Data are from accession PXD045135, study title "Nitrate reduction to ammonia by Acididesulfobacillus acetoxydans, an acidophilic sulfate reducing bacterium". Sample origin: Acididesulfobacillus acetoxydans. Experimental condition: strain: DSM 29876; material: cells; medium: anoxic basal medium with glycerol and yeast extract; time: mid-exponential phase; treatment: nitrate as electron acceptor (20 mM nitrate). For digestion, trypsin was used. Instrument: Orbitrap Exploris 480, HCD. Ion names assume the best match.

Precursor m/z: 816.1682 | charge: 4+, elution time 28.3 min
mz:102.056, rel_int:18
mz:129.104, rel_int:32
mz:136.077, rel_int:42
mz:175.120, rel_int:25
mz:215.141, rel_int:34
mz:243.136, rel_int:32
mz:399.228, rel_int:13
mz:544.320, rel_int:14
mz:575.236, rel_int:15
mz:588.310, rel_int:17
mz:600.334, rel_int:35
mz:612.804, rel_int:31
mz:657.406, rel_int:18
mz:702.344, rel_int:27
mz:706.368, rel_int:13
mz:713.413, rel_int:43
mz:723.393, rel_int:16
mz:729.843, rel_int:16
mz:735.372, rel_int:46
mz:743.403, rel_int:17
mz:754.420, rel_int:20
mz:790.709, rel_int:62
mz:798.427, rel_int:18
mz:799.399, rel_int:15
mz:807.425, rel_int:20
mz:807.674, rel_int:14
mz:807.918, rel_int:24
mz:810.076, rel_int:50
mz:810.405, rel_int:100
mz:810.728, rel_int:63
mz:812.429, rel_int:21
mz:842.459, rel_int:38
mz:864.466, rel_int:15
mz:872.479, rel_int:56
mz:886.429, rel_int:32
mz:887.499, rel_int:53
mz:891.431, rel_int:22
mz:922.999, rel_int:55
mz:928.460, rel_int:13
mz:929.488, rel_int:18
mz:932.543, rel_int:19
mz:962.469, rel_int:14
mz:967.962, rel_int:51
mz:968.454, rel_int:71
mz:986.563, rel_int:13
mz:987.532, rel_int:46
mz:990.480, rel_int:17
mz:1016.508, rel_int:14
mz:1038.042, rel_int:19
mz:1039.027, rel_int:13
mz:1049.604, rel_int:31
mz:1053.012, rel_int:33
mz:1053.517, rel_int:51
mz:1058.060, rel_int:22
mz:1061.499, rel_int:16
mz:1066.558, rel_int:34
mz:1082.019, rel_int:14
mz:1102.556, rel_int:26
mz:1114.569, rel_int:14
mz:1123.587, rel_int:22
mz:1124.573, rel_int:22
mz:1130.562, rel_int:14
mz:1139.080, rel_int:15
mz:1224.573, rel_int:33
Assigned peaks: 175.120 y1 +R | 544.320 y4 +QQL | 657.406 y5 +L | 887.499 y7 +TE | 986.563 y8 +V | 872.479 y15^2+ | 922.999 y16^2+ +T | 987.532 y17^2+ +E | 1038.042 y18^2+ +T | 1066.558 y19^2+ +G | 1123.587 y20^2+ +N | 600.334 b5 | 713.413 b6 +I | 842.459 b7 +E | 929.488 b8 +S | 1016.508 b9 +S | 1130.562 b10 +N | 1082.019 b20^2+ | 399.228 y3-NH3 | 1114.569 y20-H2O^2+ | 102.056 imm E
Assignment: MRQLAIESSNGTETGSDRTQIVTELQQLR, probability 0.99
Formula: C133H229N43O50S; Monoisotopic mass: 3260.6419 Da; Protein: Flagellin (DEACI_2053, A0A8S0Y4S5); Position in protein: 92-120; Species: Acididesulfobacillus acetoxydans; Observed mass: 3260.644 Da